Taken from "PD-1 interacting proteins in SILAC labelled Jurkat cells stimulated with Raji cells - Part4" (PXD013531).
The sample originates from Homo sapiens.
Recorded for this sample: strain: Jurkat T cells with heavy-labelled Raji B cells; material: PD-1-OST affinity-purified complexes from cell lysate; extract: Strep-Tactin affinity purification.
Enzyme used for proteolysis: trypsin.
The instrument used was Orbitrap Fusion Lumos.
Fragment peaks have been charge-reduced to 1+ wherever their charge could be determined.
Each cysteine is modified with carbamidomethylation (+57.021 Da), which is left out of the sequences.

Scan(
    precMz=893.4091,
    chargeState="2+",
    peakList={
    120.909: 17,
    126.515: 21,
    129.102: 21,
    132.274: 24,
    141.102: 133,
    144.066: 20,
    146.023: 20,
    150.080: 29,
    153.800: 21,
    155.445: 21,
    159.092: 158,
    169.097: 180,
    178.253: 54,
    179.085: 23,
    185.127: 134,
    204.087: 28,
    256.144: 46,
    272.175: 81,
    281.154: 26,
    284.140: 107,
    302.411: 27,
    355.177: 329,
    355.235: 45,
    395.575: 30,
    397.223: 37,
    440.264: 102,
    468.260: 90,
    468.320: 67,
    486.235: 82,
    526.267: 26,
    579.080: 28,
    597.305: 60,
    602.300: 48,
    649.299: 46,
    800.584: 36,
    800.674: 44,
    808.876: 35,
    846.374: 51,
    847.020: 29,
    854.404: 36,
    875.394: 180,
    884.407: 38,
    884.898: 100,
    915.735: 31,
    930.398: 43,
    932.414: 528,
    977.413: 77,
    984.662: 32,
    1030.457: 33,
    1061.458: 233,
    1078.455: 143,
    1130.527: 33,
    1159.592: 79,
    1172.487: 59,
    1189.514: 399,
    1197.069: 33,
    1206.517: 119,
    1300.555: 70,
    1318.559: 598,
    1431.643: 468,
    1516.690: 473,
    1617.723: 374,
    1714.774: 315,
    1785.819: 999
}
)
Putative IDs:
#1 APWIEQEGPEYWDR[Label:13C(6)15N(4)]: confident
PTMs: a heavy SILAC label on R14
Share of listed intensity explained: 75%
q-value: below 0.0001
Protein: HLA class I histocompatibility antigen, B alpha chain (HLA-B, P01889)
Precursor neutral mass: 1784.804 Da
Order taken from the database: P9-E10, W12-D13
Assignments:
m/z 185.127: y1 +R[Label:13C(6)15N(4)]
m/z 486.235: y3 +WD
m/z 649.299: y4 +Y
m/z 875.394: y6 +PE
m/z 932.414: y7 +G
m/z 1061.458: y8 +E
m/z 1189.514: y9 +Q
m/z 1318.559: y10 +E
m/z 1431.643: y11 +I
m/z 1617.723: y12 +W
m/z 1714.774: y13 +P
m/z 169.097: b2 +AP
m/z 355.177: b3 +W
m/z 468.260: b4 +I
m/z 597.305: b5 +E
m/z 854.404: b7 +QE
m/z 1172.487: y9-NH3
m/z 1300.555: y10-H2O
m/z 141.102: a2
m/z 440.264: a4
m/z 884.407: precursor-H2O++
m/z 884.898: precursor-NH3++
m/z 1785.819: precursor
m/z 256.144: int. PW-CO
m/z 284.140: int. PW
m/z 397.223: int. PWI
m/z 526.267: int. PWIE
m/z 159.092: Imm-W